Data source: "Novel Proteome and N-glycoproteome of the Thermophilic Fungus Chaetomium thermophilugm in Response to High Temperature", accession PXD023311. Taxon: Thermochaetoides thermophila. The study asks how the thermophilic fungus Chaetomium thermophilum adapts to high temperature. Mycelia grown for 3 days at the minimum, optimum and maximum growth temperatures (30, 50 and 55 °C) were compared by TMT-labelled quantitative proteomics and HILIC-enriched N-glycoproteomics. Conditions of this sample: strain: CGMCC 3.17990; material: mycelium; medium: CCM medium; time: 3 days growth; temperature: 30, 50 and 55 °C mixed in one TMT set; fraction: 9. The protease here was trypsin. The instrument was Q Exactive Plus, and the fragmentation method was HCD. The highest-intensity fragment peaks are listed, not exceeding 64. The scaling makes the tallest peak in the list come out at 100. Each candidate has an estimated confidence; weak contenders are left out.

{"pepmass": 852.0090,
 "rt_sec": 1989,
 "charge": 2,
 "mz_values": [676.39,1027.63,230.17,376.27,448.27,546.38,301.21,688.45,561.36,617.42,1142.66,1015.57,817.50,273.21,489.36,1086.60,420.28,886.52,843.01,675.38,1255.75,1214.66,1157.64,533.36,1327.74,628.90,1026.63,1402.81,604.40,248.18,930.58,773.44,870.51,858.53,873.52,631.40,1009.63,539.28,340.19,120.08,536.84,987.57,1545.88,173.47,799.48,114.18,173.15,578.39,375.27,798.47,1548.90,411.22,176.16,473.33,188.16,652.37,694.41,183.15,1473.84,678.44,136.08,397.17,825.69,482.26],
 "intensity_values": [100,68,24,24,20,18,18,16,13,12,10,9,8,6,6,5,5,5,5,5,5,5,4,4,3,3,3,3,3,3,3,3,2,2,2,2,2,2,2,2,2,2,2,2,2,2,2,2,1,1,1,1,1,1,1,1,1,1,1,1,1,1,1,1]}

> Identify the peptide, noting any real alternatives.
- (tmt)-AFLDPLEAAGIK(tmt) (0.99)

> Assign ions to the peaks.
120.08,imm. F
230.17,cleaved tag
273.21,a1
301.21,b1
340.19,int. PLE
376.27,y1
411.22,int. PLEA
420.28,a2
448.27,b2
482.26,int. PLEAA
489.36,y2
533.36,a3
539.28,int. PLEAAG
546.38,y3
561.36,b3
617.42,y4
676.39,b4
688.45,y5
773.44,b5
799.48,y6-H2O
817.50,y6
843.01,prec-H2O^2
858.53,a6
886.52,b6
930.58,y7
987.57,a7
1009.63,y8-H2O
1015.57,b7
1027.63,y8
1086.60,b8
1142.66,y9
1157.64,b9
1214.66,b10
1255.75,y10
1327.74,b11
1402.81,y11

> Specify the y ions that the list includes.
y1, y2, y3, y4, y5, y6, y7, y8, y9, y10 and y11.